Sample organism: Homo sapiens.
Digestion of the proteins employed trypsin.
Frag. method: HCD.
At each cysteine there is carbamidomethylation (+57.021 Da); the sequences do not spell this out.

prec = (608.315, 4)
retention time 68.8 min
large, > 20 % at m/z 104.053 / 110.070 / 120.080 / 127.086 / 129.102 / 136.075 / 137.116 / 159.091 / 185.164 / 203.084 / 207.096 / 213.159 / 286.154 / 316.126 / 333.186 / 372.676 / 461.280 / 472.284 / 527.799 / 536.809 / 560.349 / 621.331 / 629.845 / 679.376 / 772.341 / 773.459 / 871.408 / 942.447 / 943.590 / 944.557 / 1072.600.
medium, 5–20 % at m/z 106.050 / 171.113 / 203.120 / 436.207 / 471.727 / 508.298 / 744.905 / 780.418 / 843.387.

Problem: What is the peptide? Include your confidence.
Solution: YMHSGPVVAMVWEGLNVVKTGR 0.99

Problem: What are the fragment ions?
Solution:
| m/z | ion |
|---|---|
| 629.845 | y11^2+ |
| 942.447 | b9 |
| 159.091 | imm. W |
| 104.053 | imm. M |
| 772.341 | b7 |
| 536.809 | y10^2+ |
| 1072.600 | y10 |
| 136.075 | imm. Y |
| 472.284 | y9^2+ |
| 560.349 | y5 |
| 461.280 | y4 |
| 110.070 | imm. H |
| 773.459 | y7 |
| 871.408 | b8 |
| 679.376 | y12^2+ |
| 333.186 | y3 |
| 203.084 | internal-AM |
| 527.799 | y10-H2O^2+ |
| 621.331 | y11-NH3^2+ |
| 286.154 | internal-VW |
| 316.126 | internal-WE |
| 744.905 | y13^2+ |
| 436.207 | b8^2+ |
| 780.418 | y14^2+ |
| 171.113 | internal-VA |
| 471.727 | b9^2+ |

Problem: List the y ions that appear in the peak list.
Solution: y3, y4, y5, y7, y9, y10, y11, y12, y13 and y14.

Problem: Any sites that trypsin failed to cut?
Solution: 1, located after K19.

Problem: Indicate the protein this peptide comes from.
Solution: Nucleoside diphosphate kinase A (NME1, P15531), residues 67 to 88.